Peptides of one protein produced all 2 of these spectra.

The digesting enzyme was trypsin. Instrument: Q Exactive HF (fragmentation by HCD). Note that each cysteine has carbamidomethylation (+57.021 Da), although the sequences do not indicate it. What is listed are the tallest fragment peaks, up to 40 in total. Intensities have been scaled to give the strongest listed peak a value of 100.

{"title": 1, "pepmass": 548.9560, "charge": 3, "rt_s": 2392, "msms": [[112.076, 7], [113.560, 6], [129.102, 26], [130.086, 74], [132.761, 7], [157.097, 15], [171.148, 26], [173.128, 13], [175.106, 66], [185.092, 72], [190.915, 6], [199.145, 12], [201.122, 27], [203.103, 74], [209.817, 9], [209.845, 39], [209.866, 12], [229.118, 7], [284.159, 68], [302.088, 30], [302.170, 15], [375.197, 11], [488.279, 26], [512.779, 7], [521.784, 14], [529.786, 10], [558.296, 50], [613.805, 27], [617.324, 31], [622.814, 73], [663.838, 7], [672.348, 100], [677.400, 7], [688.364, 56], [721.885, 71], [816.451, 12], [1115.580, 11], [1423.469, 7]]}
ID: TTVVEGAGNKAEIAER
Posterior probability: 99%
Matched peaks: {"VV-28 internal": 171.148, "TV-28 internal": 173.128, "a2": 175.106, "b2-18": 185.092, "VV internal": 199.145, "TV internal": 201.122, "b2": 203.103, "VE internal": 229.118, "b3-18": 284.159, "b3": 302.170, "y3": 375.197, "y4": 488.279, "y10(2+)": 529.786, "y11(2+)": 558.296, "y12-18(2+)": 613.805, "y5": 617.324, "y12(2+)": 622.814, "y13-17(2+)": 663.838, "y13(2+)": 672.348, "y6": 688.364, "y14(2+)": 721.885, "y7": 816.451, "y11": 1115.580}

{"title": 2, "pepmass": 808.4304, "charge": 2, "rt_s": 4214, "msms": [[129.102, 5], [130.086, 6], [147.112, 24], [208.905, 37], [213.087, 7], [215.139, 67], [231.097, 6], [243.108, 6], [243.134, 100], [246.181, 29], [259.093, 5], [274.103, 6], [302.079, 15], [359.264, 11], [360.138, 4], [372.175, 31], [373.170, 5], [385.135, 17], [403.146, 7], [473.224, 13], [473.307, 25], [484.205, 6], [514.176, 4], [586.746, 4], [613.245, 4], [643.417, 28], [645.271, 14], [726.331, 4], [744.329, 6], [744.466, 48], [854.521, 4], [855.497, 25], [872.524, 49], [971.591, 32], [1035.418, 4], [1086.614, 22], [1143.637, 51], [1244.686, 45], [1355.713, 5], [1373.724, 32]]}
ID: LEETGDVQTGINIVK
Posterior probability: 99%
Matched peaks: {"y1-18": 129.102, "y1-17": 130.086, "y1": 147.112, "ET-18 internal": 213.087, "a2": 215.139, "ET internal": 231.097, "b2": 243.134, "y2": 246.181, "EE internal": 259.093, "TGD internal": 274.103, "y3": 359.264, "EET internal": 360.138, "b3": 372.175, "TGDV internal": 373.170, "ETGD internal": 403.146, "b4": 473.224, "y4": 473.307, "y6": 643.417, "b6": 645.271, "b7-18": 726.331, "y7": 744.466, "y8-17": 855.497, "y8": 872.524, "y9": 971.591, "y10": 1086.614, "y11": 1143.637, "y12": 1244.686, "y13-18": 1355.713, "y13": 1373.724}

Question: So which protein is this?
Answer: Chaperonin GroEL (groEL, A0A3Q8CLF6, Liquorilactobacillus hordei).

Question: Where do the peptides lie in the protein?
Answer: TTVVEGAGNKAEIAER (328-343), LEETGDVQTGINIVK (427-441).

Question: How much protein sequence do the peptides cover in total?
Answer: Of the 540 residues in the protein, the peptides cover 31, or 6%.